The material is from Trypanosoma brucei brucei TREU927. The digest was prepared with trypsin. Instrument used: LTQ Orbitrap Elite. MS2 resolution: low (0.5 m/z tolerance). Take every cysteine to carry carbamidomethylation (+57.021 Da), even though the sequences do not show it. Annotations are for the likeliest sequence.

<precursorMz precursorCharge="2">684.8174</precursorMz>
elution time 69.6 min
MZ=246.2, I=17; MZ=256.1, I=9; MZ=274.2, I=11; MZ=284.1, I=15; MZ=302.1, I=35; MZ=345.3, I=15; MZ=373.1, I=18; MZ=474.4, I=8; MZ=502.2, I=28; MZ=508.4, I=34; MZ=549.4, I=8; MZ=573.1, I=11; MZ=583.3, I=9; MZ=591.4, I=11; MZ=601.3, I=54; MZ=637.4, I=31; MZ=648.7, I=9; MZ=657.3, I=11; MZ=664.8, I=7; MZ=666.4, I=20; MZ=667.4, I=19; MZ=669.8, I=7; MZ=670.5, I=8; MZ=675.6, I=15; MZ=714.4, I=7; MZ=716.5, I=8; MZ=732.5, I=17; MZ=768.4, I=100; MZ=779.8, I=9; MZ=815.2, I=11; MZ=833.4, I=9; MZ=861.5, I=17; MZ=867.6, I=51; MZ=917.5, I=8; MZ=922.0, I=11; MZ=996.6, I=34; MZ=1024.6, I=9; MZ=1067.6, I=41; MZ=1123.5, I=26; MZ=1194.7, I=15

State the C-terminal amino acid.
Arginine, i.e. R.

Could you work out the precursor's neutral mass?
It is 1367.620 Da, since (m/z − 1.00728) × 2 gives that value.

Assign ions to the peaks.
y2+ +AR (246.2) | y4+ +YV (508.4) | y5+ +E (637.4) | y6+ +M (768.4) | y7+ +V (867.6) | y8+ +E (996.6) | y9+ +A (1067.6) | b2+ +DW (302.1) | b3+ +A (373.1) | b4+ +E (502.2) | b5+ +V (601.3) | b6+ +M (732.5) | b7+ +E (861.5) | b8+ +Y (1024.6) | b9+ +V (1123.5) | b10+ +A (1194.7) | b2-H2O+ (284.1) | b5-H2O+ (583.3) | b6-H2O+ (714.4) | a2+ (274.2) | a4+ (474.4) | a7+ (833.4) | y3+ or a3+ (345.3) | parent-H2O++ (675.6)

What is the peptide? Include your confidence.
{"DWAEVMEYVAR": "99%"}

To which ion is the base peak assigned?
m/z 768.4 = y6+; the last 6 residues (MEYVAR), charge 1+.